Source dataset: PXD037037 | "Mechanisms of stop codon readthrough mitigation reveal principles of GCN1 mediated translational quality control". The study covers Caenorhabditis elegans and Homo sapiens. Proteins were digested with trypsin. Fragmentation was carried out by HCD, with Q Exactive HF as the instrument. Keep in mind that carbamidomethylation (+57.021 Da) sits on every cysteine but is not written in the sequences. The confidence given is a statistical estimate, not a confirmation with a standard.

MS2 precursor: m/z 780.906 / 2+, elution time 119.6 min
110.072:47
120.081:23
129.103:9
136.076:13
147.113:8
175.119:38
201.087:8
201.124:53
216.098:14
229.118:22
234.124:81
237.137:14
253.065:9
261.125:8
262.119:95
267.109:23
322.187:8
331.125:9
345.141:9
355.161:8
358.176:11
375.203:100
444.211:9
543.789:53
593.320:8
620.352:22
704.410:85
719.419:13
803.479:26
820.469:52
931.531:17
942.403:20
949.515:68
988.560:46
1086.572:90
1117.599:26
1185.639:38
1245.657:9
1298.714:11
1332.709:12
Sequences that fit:
* DISGAEGQVPSVVFR	0.99
PTMs: none; Theoretical neutral mass: 1559.7944 Da; Observed mass: 1559.797 Da; Residues whose order the peaks leave open: D1-I2, G4-A5, P10-V13
Peak assignments:
  120.081 imm. F
  175.119 y1
  201.124 a2
  216.098 int. SGA
  229.118 b2
  322.187 y2
  345.141 int. SGAE
  355.161 b4-H2O
  444.211 b5
  704.410 y6
  803.479 y7
  931.531 y8
  988.560 y9
  1117.599 y10
  1245.657 y12
  1332.709 y13
Looks chimeric with: NFLVHETVGFAGIR/2 at m/z 780.42, with b2 262.119, b3 375.203, y6 620.352, y7 719.419, y8 820.469, y9 949.515, y10 1086.572, y11 1185.639